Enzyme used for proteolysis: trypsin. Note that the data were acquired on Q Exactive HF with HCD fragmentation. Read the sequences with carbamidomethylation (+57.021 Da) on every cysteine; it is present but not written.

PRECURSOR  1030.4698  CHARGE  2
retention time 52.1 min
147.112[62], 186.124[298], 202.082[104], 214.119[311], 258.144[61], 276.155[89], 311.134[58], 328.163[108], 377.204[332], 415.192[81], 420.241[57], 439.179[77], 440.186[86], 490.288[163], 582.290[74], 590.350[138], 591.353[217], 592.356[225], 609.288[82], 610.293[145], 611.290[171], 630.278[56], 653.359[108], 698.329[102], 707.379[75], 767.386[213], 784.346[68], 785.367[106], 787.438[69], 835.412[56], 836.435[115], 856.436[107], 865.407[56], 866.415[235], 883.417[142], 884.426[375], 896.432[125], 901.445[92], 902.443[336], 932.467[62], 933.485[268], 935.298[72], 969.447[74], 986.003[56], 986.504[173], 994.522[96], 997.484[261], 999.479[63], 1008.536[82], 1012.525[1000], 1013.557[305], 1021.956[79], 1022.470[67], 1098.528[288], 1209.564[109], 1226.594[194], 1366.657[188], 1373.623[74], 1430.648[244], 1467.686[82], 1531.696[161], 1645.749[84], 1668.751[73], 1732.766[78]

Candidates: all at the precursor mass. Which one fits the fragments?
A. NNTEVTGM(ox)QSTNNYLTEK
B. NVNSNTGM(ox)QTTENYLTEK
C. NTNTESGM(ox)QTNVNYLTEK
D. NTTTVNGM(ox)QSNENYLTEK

B, that is, NVNSNTGM(ox)QTTENYLTEK.

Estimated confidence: near certain
Fragment ions: 147.112 -> y1 | 276.155 -> y2 | 377.204 -> y3 | 490.288 -> y4 | 653.359 -> y5 | 767.386 -> y6 | 896.432 -> y7 | 997.484 -> y8 | 1098.528 -> y9 | 1226.594 -> y10 | 1373.623 -> y11 | 1430.648 -> y12 | 1531.696 -> y13 | 1645.749 -> y14 | 1732.766 -> y15 | 214.119 -> b2 | 328.163 -> b3 | 415.192 -> b4 | 630.278 -> b6 | 258.144 -> y2-H2O | 1209.564 -> y10-NH3 | 1366.657 -> y12-CH4SO | 1467.686 -> y13-CH4SO | 311.134 -> b3-NH3 | 186.124 -> a2 | 1021.956 -> prec-NH3 2+